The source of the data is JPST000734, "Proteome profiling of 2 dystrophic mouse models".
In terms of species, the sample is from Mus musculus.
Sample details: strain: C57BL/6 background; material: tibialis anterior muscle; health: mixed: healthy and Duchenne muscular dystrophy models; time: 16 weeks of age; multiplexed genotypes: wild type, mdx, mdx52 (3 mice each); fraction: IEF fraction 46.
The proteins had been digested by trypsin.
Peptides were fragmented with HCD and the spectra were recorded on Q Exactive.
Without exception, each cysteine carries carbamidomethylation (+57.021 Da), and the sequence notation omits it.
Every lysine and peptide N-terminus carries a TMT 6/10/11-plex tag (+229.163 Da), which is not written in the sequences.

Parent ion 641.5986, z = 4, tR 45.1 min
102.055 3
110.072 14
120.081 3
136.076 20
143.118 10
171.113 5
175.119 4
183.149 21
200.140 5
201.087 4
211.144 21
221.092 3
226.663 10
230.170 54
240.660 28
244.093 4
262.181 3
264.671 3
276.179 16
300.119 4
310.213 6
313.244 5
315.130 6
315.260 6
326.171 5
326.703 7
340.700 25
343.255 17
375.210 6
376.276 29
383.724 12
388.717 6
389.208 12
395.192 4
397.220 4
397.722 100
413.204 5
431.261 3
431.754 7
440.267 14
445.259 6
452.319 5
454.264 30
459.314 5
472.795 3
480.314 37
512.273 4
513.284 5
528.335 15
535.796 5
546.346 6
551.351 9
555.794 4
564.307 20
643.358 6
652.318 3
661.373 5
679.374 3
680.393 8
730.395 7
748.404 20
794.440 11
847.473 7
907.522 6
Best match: IHAENLYGISDPLVSDSM(+15.99)K
Certainty: 0.80
Competing matches: IHAENLYGISDP(+15.99)LVSDSMK, probability 0.10
The fragments leave the site open.
Organism: Mus musculus
Precursor neutral mass: 2562.365 Da
Labelled peaks for the first candidate:
376.276 y1
343.255 b1
480.314 b2
240.660 b2 2+
551.351 b3
276.179 b3 2+
680.393 b4
340.700 b4 2+
794.440 b5
397.722 b5 2+
907.522 b6
454.264 b6 2+
535.796 b7 2+
564.307 b8 2+
459.314 y2-CH4SO
546.346 y3-CH4SO
661.373 y4-CH4SO
748.404 y5-CH4SO
847.473 y6-CH4SO
388.717 b5-H2O 2+
389.208 b5-NH3 2+
445.259 b6-H2O 2+
555.794 b8-NH3 2+
315.260 a1
452.319 a2
143.118 GI-CO internal
171.113 GI internal
183.149 PL-CO internal
201.087 AE internal
211.144 PL internal
221.092 YG internal
244.093 EN internal
300.119 SDP internal
310.213 PLV internal
315.130 AEN internal
326.171 DPL internal
413.204 ISDP internal
512.273 PLVSD internal
102.055 immonium E
110.072 immonium H
136.076 immonium Y
230.170 whole tag